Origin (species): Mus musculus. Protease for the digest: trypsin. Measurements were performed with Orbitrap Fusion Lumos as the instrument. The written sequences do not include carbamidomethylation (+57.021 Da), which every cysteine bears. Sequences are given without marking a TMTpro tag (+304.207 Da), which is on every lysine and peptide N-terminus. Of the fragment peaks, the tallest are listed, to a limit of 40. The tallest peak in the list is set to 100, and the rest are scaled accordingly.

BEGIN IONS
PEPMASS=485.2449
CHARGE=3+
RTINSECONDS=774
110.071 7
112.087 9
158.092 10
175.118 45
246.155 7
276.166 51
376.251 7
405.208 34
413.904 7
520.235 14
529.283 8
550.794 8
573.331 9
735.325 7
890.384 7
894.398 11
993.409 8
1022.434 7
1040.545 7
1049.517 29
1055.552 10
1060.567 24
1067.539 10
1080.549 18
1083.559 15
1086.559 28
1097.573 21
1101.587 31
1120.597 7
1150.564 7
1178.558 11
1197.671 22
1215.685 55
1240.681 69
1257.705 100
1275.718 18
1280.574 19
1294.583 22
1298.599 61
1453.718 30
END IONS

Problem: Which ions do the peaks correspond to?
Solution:
175.118,y1 +R
276.166,y2 +T
405.208,y3 +E
520.235,y4 +N[+0.9840]
735.325,y6 +SQ
993.409,y8 +EE
1049.517,b6
1178.558,b7 +E
158.092,y1-NH3
573.331,b2-NH3
1150.564,a7
1453.718,precursor
112.087,Imm-R-NH3

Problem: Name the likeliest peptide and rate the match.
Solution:
#1 REESQN[+0.9840]ETR | 99%

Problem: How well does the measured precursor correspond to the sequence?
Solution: The calculated m/z is 485.2449, so the error is 0.0 ppm.

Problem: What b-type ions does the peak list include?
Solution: b6 and b7.